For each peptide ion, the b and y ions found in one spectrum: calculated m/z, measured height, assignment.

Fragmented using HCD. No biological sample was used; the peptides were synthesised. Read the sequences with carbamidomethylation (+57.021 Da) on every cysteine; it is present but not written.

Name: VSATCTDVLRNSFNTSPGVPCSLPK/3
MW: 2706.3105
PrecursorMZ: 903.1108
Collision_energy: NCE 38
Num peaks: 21
147.113 17 y1
187.108 24 b2
244.166 84 y2
258.145 4 b3
357.250 10 y3
359.193 6 b4
444.282 11 y4
477.758 8 y9^2
604.312 7 y5
701.365 100 y6
726.351 2 b13^2
735.298 3 b7
800.433 5 y7
857.455 8 y8
954.508 42 y9
1041.540 5 y10
1103.551 3 b10
1142.587 2 y11
1304.626 4 b12
1304.628 4 y24^2
1565.738 2 b14

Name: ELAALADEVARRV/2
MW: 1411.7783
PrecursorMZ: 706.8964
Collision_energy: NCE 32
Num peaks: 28
243.134 30 b2
274.187 9 y2
314.171 37 b3
365.222 100 y6^2
385.208 36 b4
422.735 6 y7^2
430.288 2 y3
458.254 4 y8^2
498.292 13 b5
501.326 2 y4
514.796 7 y9^2
550.315 12 y10^2
569.329 5 b6
585.833 20 y11^2
600.394 10 y5
642.375 45 y12^2
648.357 54 b12^2
684.356 16 b7
729.437 39 y6
813.399 2 b8
844.464 5 y7
912.467 2 b9
915.501 9 y8
983.504 2 b10
1028.585 6 y9
1099.622 4 y10
1139.605 3 b11
1170.659 4 y11

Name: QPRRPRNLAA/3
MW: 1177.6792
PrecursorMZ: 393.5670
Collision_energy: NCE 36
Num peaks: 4
161.092 100 y2
382.220 94 b3
453.262 53 b7^2
641.373 90 y6

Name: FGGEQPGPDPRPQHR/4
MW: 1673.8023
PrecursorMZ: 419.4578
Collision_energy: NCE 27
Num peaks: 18
175.119 4 y1
205.097 2 b2
262.119 2 b3
264.153 1 y6^3
312.178 1 y2
334.846 4 y8^3
386.204 1 y10^3
391.161 5 b4
395.725 100 y6^2
440.236 1 y3
453.239 1 y7^2
501.765 10 y8^2
519.220 11 b5
530.276 7 y9^2
537.289 3 y4
578.802 11 y10^2
673.294 1 b7
790.443 1 y6

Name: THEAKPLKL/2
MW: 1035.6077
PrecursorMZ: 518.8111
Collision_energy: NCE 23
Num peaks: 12
239.114 50 b2
260.197 11 y2
368.156 16 b3
439.194 4 b4
453.264 100 b8^2
468.287 17 y8^2
470.334 10 y4
567.289 7 b5
598.429 4 y5
669.466 14 y6
777.425 14 b7
798.508 61 y7

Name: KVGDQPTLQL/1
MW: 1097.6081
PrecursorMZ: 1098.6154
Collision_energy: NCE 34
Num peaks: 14
228.171 4 b2
260.160 26 y2
285.192 11 b3
373.245 16 y3
474.292 3 y4
528.278 71 b5
571.345 100 y5
625.330 11 b6
699.404 20 y6
726.378 31 b7
839.462 73 b8
871.452 2 y8
967.521 45 b9
970.520 4 y9

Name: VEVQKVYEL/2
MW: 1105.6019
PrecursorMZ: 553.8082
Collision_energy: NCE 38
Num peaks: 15
132.102 27 y1
229.118 100 b2
261.145 4 y2
328.187 9 b3
424.208 5 y3
456.245 6 b4
523.276 1 y4
584.340 18 b5
651.371 18 y5
683.409 12 b6
779.430 5 y6
846.472 3 b7
878.498 5 y7
975.515 1 b8
1007.541 1 y8

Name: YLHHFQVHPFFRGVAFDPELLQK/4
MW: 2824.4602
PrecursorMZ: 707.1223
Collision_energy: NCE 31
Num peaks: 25
147.113 60 y1
275.171 22 y2
364.221 17 y6^2
388.255 22 y3
414.214 43 b3
501.340 15 y4
531.767 34 b8^2
551.273 14 b4
588.654 18 y15^3
700.352 71 b17^3
727.435 84 y6
732.702 18 b18^3
760.417 16 y13^2
775.717 31 b19^3
804.759 54 y20^3
805.412 65 b12^2
826.399 42 b6
850.445 37 y21^3
882.478 100 y15^2
925.468 42 b7
1050.024 32 b17^2
1062.527 21 b8
1064.571 15 y18^2
1163.071 42 b19^2
1219.613 14 b20^2

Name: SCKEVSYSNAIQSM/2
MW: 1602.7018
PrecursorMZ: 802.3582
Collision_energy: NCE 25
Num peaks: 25
150.058 61 y1
237.090 72 y2
248.070 33 b2
365.149 100 y3
376.165 13 b3
478.233 20 y4
505.208 46 b4
528.227 17 b9^2
549.270 18 y5
563.745 95 b10^2
604.276 93 b5
620.287 20 b11^2
663.313 10 y6
684.317 21 b12^2
691.308 32 b6
727.833 14 b13^2
750.345 9 y7
854.371 45 b7
913.408 16 y8
941.403 20 b8
1000.440 10 y9
1055.446 16 b9
1126.483 78 b10
1239.567 100 b11
1367.626 27 b12